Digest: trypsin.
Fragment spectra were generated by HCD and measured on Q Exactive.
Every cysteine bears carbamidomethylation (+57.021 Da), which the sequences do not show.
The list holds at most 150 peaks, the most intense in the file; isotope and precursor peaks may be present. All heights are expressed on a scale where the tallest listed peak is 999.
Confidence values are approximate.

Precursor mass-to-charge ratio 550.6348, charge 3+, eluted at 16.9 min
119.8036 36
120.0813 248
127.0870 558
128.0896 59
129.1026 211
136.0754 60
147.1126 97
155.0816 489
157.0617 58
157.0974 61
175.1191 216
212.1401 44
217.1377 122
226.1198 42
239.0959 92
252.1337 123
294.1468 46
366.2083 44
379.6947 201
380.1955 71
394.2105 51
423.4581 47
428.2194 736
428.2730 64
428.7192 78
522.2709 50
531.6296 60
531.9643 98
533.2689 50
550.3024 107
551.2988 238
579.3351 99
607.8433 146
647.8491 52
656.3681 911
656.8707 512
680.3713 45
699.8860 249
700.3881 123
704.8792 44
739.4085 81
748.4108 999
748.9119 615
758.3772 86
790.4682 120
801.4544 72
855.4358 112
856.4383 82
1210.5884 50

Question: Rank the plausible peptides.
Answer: GPPSPGPAAQPPAPPRR, 99%

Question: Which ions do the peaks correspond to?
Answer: 127.0870 -> a2; 128.0896 -> a2 13C; 155.0816 -> b2; 175.1191 -> y1; 226.1198 -> internal QP; 252.1337 -> b3; 394.2105 -> internal AQPP; 428.2730 -> y3; 522.2709 -> internal PGPAAQ; 531.6296 -> y16+++; 531.9643 -> y16+++ 13C; 533.2689 -> internal PPSPGP; 579.3351 -> y11++; 607.8433 -> y12++; 647.8491 -> y13-NH3++; 656.3681 -> y13++; 656.8707 -> y13++ 13C; 699.8860 -> y14++; 700.3881 -> y14++ 13C; 739.4085 -> y15-H2O++; 748.4108 -> y15++; 748.9119 -> y15++ 13C; 790.4682 -> y7